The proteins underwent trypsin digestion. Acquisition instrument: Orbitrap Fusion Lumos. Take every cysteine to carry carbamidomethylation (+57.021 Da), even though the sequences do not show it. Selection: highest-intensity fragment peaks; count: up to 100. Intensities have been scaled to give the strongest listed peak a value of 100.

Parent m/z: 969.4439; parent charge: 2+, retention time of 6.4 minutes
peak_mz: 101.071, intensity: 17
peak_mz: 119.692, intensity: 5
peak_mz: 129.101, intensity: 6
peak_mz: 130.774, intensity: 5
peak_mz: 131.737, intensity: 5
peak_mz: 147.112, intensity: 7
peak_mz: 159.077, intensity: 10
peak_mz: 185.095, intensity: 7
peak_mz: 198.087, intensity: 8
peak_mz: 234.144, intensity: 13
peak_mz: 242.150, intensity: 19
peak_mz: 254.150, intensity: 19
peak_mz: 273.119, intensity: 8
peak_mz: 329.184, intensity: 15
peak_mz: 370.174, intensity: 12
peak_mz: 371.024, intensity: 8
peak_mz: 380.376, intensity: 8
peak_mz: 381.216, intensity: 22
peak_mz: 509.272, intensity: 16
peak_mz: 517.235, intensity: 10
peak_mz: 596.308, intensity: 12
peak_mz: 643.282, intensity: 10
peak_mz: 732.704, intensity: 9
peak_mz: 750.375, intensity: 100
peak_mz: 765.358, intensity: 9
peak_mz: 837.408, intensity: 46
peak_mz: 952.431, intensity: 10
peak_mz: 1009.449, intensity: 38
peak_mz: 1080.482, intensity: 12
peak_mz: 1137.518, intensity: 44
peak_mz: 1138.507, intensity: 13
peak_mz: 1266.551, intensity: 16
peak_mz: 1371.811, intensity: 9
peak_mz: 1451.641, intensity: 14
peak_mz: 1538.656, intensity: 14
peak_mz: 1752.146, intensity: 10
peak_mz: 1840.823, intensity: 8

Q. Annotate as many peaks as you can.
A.
  147.112 y1
  234.144 y2
  381.216 y3
  509.272 y4
  596.308 y5
  750.375 y7
  837.408 y8
  952.431 y9
  1009.449 y10
  1080.482 y11
  1137.518 y12
  1266.551 y13
  1451.641 y15
  1538.656 y16
  159.077 b2
  129.101 y1-H2O
  254.150 b3-H2O
  242.150 int LQ
  273.119 int QSG
  329.184 int SLQ
  370.174 int PGSQ
  517.235 int PGSQF
  101.071 imm(Q)

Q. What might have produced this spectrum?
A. ASLQSGQEGAGDSPGSQFSK, probability 0.99

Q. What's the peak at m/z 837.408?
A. The m/z 837.408 peak is y8, meaning the last 8 residues (SPGSQFSK), charge 1+.

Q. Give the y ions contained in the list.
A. y1, y2, y3, y4, y5, y7, y8, y9, y10, y11, y12, y13, y15 and y16.

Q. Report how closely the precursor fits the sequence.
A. The calculated value is m/z 969.4454, and the resulting error is -1.6 ppm.

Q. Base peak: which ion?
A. You are looking at y7 at m/z 750.375, which corresponds to the last 7 residues (PGSQFSK), charge 1+.